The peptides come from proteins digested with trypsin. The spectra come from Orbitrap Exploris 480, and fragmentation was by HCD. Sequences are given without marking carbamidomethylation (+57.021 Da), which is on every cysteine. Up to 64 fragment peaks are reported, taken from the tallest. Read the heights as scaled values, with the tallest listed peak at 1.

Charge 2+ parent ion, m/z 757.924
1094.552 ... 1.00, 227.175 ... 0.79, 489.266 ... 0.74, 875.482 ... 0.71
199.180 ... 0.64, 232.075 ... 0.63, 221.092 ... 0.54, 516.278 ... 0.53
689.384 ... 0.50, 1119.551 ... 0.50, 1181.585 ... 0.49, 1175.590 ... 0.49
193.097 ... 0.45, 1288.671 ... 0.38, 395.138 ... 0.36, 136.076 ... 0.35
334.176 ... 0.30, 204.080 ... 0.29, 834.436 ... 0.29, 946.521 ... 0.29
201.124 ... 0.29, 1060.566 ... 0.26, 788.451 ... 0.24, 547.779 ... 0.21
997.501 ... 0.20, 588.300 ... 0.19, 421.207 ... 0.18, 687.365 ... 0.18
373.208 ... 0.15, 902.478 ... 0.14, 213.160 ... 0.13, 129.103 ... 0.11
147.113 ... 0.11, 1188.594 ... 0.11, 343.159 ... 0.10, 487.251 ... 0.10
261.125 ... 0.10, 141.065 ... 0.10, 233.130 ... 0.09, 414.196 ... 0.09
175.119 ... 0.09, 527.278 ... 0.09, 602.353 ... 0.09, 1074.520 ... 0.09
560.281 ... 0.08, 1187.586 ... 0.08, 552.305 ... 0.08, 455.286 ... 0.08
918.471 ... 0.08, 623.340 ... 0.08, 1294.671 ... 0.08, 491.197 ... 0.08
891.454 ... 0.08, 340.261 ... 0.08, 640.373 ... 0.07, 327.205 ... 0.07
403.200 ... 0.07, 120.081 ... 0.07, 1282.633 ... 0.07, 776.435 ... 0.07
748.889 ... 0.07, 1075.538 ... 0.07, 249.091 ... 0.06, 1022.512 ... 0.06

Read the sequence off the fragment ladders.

With a charge of 2+, the precursor at m/z 757.924 amounts to 1513.833 Da as a neutral molecule.

Reading the y ions from the C-terminus, with water plus a proton (19.018) as the start:
y1 147.113: +128.095 = K
y(n) 489.266: +342.153 = a gap, left open
y(n) 602.353: +113.087 = L/I
y(n) 689.384: +87.031 = S
y(n) 788.451: +99.067 = V
y(n) 875.482: +87.031 = S
y(n) 946.521: +71.039 = A
y(n) 1060.566: +114.045 = N
y(n) 1175.590: +115.024 = D
y(n) 1288.671: +113.081 = L/I
From the end of the y ladder to the whole peptide (MH+): 226.17 = possibly L/I + L/I

b series, N-terminal end first, starting from the mass of a proton (1.007):
b2 227.175: +226.168 = possibly L/I + L/I
b3 340.261: +113.086 = L/I
b4 455.286: +115.025 = D
b6 640.373: +185.087 = a gap consistent with A + N, or G + Q

So far the sequence reads [226.168 Da]LDNASVSL[342.153 Da]K, with masses in place of the unread parts. Each L may be isoleucine.

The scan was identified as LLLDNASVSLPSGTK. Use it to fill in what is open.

The gap of 226.168 is LL, calculated 226.168.
The gap of 342.153 is PSGT, calculated 342.154.
The peptide's calculated mass is 1513.835 Da.

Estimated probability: 0.99
Explained peaks: y1-H2O (129.103), y1 (147.113), a2 (199.180), b2 (227.175), b3 (340.261), int LDN (343.159), int LDNA (414.196), b4 (455.286), y5 (489.266), b5-NH3 (552.305), y12 2+ (588.300), y6 (602.353), b6-NH3 (623.340), b6 (640.373), y7 (689.384), y8 (788.451), y9 (875.482), y10 (946.521), y11 (1060.566), y12 (1175.590), y13 (1288.671)
Probable co-eluting peptide: GYLSPYFVTNPEK [z=2] - b2 (221.092), b3 (334.176), y3 (373.208), b4 (421.207), y4 (487.251), y6 (687.365), y7 (834.436), y8 (997.501), y9 (1094.552), y10 (1181.585), y11 (1294.671)